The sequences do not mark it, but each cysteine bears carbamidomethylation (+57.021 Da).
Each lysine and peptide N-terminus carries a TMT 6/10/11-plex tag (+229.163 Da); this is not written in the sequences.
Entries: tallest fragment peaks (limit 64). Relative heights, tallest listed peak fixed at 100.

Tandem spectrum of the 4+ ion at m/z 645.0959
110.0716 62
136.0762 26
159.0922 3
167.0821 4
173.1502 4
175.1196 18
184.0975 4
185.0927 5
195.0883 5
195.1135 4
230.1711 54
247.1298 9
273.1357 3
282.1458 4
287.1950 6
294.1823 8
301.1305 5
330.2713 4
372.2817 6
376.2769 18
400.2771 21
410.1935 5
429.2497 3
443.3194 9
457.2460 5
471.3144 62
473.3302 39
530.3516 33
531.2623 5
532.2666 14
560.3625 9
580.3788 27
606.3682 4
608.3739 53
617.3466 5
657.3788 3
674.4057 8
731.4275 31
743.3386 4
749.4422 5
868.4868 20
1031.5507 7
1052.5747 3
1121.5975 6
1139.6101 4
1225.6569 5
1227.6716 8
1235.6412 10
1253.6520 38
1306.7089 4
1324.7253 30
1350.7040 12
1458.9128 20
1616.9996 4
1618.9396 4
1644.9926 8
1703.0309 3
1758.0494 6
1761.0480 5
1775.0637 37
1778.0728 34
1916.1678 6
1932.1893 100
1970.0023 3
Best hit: GLAHPPSYSNPPVYHGNSPK (99%)
Modifications: only the fixed ones
Precursor mass error: +0.1 ppm
Bond coverage: 15 of 19
Source protein: USP6 N-terminal-like protein (USP6NL, Q92738)
Residues: 625-644
Neutral mass: 2576.354 Da
Ions assigned: 376.2769 = y1 | 473.3302 = y2 | 560.3625 = y3 | 674.4057 = y4 | 731.4275 = y5 | 868.4868 = y6 | 1031.5507 = y7 | 1227.6716 = y9 | 1324.7253 = y10 | 1970.0023 = y16 | 287.1950 = b1 | 400.2771 = b2 | 471.3144 = b3 | 608.3739 = b4 | 1052.5747 = b8 | 1139.6101 = b9 | 1253.6520 = b10 | 1350.7040 = b11 | 657.3788 = y4-NH3 | 1306.7089 = y10-H2O | 1121.5975 = b9-H2O | 1235.6412 = b10-H2O | 372.2817 = a2 | 443.3194 = a3 | 580.3788 = a4 | 1225.6569 = a10 | 167.0821 = internal-PS-H2O | 185.0927 = internal-PS | 195.0883 = internal-HG | 195.1135 = internal-PP | 273.1357 = internal-YH-CO | 282.1458 = internal-PPS | 294.1823 = internal-PPV | 301.1305 = internal-YH | 457.2460 = internal-PPVY | 110.0716 = imm(H) | 136.0762 = imm(Y) | 230.1711 = tag ion

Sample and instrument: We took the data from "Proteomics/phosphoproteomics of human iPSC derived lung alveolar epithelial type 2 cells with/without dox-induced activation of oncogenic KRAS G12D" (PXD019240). Taxonomy: Homo sapiens. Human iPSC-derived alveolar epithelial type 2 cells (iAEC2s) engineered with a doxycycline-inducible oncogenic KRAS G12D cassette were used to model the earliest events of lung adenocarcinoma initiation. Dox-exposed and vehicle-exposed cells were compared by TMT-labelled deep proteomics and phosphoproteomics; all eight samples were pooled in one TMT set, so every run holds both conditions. Sample details: strain: iPSC line with NKX2-1 GFP and SFTPC tdTomato reporters; material: iPSC-derived alveolar epithelial type 2 cells; genotype: doxycycline-inducible KRAS G12D in AAVS1; extract: whole proteome; tmt mix: doxycycline vs vehicle. The protein sample was treated with trypsin for digestion. Instrument used: Q Exactive HF-X. Peaks come from MaxQuant's processed lists, in which most multiply charged fragments are given as 1+.